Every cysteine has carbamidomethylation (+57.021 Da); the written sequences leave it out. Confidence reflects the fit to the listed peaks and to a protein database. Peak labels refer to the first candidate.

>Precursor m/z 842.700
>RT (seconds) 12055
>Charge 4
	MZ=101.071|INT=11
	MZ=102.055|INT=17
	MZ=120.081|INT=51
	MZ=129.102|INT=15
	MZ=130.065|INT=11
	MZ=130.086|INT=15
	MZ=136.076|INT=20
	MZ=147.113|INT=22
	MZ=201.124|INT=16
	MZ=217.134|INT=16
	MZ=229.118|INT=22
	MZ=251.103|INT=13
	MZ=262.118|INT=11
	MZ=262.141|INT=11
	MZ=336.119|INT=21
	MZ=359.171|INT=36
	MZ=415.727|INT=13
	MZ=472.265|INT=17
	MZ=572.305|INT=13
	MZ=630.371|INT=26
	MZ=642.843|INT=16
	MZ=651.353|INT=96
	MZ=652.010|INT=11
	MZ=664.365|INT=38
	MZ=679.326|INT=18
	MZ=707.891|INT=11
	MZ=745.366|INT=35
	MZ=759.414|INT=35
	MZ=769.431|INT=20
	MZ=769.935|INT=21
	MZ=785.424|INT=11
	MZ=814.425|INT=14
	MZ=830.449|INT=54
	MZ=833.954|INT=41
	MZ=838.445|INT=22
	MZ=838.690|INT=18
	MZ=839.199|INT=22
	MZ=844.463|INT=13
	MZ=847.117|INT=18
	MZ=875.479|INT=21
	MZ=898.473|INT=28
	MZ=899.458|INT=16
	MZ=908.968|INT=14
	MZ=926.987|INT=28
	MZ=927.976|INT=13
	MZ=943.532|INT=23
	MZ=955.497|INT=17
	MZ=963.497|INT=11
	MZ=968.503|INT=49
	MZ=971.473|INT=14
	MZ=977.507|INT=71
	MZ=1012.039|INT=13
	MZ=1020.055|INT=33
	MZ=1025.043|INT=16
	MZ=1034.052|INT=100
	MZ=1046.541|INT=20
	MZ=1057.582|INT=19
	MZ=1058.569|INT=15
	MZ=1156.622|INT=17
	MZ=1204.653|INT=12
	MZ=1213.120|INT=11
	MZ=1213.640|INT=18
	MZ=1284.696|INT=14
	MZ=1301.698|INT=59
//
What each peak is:
1034.052 b19^2
651.353 y11^2
977.507 b18^2
1301.698 y11
830.449 y7
120.081 imm(F)
968.503 b18-H2O^2
833.954 b15^2
664.365 b12^2
359.171 int PFN
759.414 y6
745.366 b7
898.473 b16^2
926.987 b17^2
630.371 y5
943.532 y8
147.113 y1
838.445 precursor-NH3^4
229.118 int DI
769.935 b14^2 isotope
769.431 b14^2
1057.582 y9
838.690 precursor-NH3^4 isotope
472.265 y8^2
102.055 imm(E)
201.124 int DI-CO
642.843 y11-NH3^2
1025.043 b19-H2O^2
130.086 y1-NH3
129.102 y1-H2O
1012.039 y18-H2O^2
415.727 y7^2
572.305 b10^2
1204.653 y10
101.071 imm(Q)
963.497 y17-H2O^2
1213.120 b22^2
652.010 b18^3
262.118 int FN
707.891 y12^2
Peptide: GRMTLADIERIAPLEEGTLPFNLAEAQRQK
Assignment confidence: 99%
Other candidates: none close
Molecular formula: C146H243N43O46S; From protein: Electrogenic aspartate/glutamate antiporter SLC25A13, mitochondrial (SLC25A13, Q9UJS0); Residues: 283-312

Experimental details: The specimen is from Homo sapiens. Digestion protease: trypsin. The method of fragmentation was HCD.